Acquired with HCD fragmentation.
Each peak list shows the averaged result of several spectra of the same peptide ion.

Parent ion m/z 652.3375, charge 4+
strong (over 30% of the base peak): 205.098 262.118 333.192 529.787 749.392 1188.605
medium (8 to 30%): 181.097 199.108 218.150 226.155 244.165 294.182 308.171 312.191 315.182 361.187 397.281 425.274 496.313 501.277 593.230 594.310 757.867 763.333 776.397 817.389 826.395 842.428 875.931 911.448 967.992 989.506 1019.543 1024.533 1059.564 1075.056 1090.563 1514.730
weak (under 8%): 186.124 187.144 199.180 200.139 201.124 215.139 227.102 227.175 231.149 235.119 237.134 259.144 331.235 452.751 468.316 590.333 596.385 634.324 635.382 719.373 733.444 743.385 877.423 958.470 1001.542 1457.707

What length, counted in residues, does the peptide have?
Number of residues: 25.

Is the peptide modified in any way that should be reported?
Yes, it is modified: carboxymethylation on K17.

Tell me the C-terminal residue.
K, that is, lysine.

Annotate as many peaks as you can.
218.15 [y2], 331.24 [y3], 590.33 [y6], 719.37 [y7], 776.40 [y8], 1059.56 [y10], 1514.73 [y14], 757.87 [y14++], 826.40 [y15++], 875.93 [y16++], 911.45 [y17++], 967.99 [y18++], 1024.53 [y19++], 1075.06 [y20++], 749.39 [y21+++], 205.10 [b2], 262.12 [b3], 361.19 [b4], 200.14 [y2-H2O], 201.12 [y2-NH3], 817.39 [y15-H2O++], 333.19 [a4], 181.10 [internal PT-H2O], 187.14 [internal TL-CO], 199.11 [internal PT], 199.18 [internal LI-CO], 215.14 [internal TL], 227.10 [internal PE], 227.18 [internal LI], 235.12 [internal HP], 237.13 [internal VH], 294.18 [internal PTL-H2O], 308.17 [internal AVH], 312.19 [internal PTL], 397.28 [internal LIAV], 425.27 [internal PTLI], 496.31 [internal PTLIA]

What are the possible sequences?
GFGVPTLIAVHPENDPK(cm)GEGMAIAK (prob. 99%)

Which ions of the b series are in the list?
b2, b3 and b4.

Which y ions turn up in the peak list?
y2, y3, y6, y7, y8, y10, y14, y15, y16, y17, y18, y19, y20 and y21.

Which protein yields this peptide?
Ketol-acid reductoisomerase (NADP(+)) (ilvC, P05793), residues 168 to 192.

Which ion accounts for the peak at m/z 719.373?
The ion at m/z 719.373 is y7, corresponding to the last 7 residues (EGMAIAK), charge 1+.